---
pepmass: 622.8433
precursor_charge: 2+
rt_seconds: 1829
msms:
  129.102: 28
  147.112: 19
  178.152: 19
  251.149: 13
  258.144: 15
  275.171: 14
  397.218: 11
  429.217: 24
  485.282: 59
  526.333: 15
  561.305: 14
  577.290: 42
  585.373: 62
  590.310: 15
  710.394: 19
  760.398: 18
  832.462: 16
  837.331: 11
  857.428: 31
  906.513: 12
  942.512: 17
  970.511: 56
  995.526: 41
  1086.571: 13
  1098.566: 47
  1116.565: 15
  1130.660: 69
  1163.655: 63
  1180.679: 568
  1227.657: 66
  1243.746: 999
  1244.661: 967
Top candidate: RTLNPQM[Oxidation]LQK
Estimated probability: 90%
Also possible: none
Mods: oxidation on M7; Calculated monoisotopic mass: 1243.6707 Da; Error: +1.1 ppm; Intensity explained: 11%; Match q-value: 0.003; Protein: Protein SDA1 homolog (SDAD1, Q9NVU7); Residues: 440-449; Neutral mass: 1243.672 Da; Residues whose order the peaks leave open: R1-N4, P5-Q6
Fragment assignments: 147.11 y1+; 275.17 y2+; 760.40 y6+; 485.28 b4+; 710.39 b6+; 857.43 b7+; 429.22 b7++; 970.51 b8+; 1098.57 b9+; 129.10 y1-H2O+; 258.14 y2-NH3+; 906.51 b8-CH4SO+; 942.51 a8+

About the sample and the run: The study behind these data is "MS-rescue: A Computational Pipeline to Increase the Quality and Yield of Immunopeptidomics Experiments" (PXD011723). Taxon: Homo sapiens. Sample conditions: strain: Jurkat; material: cells; health: T-cell acute lymphoblastic leukemia; treatment: lysis with sodium deoxycholate; dose: 0.25% (w/v); extract: HLA class I immunoprecipitation (W6/32); fraction: pooled even fractions. Peptides analyzed as is, no protease digest. What were the spectra measured on? Orbitrap Fusion Lumos.